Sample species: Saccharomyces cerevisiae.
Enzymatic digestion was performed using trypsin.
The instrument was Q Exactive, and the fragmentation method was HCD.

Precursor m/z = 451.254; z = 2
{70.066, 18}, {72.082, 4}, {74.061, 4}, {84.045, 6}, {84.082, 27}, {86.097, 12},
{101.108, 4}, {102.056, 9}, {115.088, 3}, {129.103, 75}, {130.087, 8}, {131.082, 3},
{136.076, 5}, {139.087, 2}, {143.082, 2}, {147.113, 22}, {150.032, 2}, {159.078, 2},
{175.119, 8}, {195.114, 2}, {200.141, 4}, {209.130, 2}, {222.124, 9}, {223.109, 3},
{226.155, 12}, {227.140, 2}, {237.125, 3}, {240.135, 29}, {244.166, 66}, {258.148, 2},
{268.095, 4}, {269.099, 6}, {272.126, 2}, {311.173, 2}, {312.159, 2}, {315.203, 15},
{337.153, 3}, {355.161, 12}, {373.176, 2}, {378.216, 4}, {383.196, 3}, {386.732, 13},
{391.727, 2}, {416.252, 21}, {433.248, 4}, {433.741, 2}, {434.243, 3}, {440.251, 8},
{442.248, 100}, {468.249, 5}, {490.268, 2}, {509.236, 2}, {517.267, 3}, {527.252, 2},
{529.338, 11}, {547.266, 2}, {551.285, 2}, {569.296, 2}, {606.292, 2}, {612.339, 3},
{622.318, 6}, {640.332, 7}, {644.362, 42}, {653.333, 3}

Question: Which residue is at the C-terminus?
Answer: Lysine, K.

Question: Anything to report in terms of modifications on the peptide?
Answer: None.

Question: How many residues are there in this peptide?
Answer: Length: 8 residues.

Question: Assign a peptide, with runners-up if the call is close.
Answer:
1. EKDITAPK 99%

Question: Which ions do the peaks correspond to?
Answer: imm. P (70.066), imm. T (74.061), imm. E-H2O (84.045), imm. K-NH3 (84.082), imm. L/I (86.097), imm. K (101.108), a1 (102.056), y1-H2O (129.103), y1-NH3 (130.087), y1 (147.113), y2-H2O (226.155), y2-NH3 (227.140), b2-H2O (240.135), y2 (244.166), b2 (258.148), y3 (315.203), b3-H2O (355.161), b3 (373.176), y7-NH3^2 (378.216), y7^2 (386.732), y4 (416.252), precursor-H2O^2 (442.248), b4-H2O (468.249), y5 (529.338), b5-H2O (569.296), b6-H2O (640.332), y6 (644.362)

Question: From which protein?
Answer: m7GpppN-mRNA hydrolase (DCP2, P53550), residues 803 to 810.